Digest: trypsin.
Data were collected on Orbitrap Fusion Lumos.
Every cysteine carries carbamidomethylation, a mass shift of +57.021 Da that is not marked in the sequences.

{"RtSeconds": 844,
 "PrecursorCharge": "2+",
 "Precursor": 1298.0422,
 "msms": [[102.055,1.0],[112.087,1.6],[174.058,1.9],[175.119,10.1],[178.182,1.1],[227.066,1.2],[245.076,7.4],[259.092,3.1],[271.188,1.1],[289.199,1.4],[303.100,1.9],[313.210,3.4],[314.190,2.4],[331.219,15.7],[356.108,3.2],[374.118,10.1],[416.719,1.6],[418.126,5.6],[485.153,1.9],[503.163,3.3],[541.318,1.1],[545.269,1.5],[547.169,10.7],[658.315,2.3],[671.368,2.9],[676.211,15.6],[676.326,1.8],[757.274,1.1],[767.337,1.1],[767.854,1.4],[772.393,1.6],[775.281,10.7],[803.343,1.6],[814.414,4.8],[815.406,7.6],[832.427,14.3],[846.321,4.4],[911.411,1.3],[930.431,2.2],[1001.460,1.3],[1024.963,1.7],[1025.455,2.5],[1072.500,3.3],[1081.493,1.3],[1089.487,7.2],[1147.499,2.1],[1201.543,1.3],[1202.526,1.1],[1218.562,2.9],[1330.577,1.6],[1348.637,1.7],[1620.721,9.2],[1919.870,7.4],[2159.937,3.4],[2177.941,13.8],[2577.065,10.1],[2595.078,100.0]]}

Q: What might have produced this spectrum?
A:
- [Acetyl]-MEDEEVAESWEEAADSGEIDRR (confidence 0.99)

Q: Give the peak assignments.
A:
- 102.055: E immonium
- 112.087: R-NH3 immonium
- 174.058: b1
- 175.119: y1
- 227.066: int. ED-H2O
- 245.076: int. ED
- 259.092: int. EE
- 303.100: b2
- 313.210: y2-H2O
- 314.190: y2-NH3
- 331.219: y2
- 356.108: int. EDE-H2O
- 374.118: int. EDE
- 418.126: b3
- 503.163: int. EDEE
- 541.318: y4-H2O
- 547.169: b4
- 676.211: b5
- 757.274: b6-H2O
- 775.281: b6
- 814.414: y7-H2O
- 815.406: y7-NH3
- 832.427: y7
- 846.321: b7
- 930.431: y8-NH3
- 1001.460: y9-NH3
- 1024.963: y18^2+
- 1072.500: y10-NH3
- 1089.487: y19^2+
- 1201.543: y11-NH3
- 1218.562: y11
- 1330.577: y12-NH3
- 1620.721: y14
- 1919.870: y17
- 2159.937: y19-H2O
- 2177.941: y19
- 2595.078: precursor

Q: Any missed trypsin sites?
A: 1 missed, following R21.

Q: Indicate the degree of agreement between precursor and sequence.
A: The calculated value is m/z 1298.0430, and the resulting error is -0.6 ppm.

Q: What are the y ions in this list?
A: y1, y2, y7, y11, y14, y17, y18 and y19.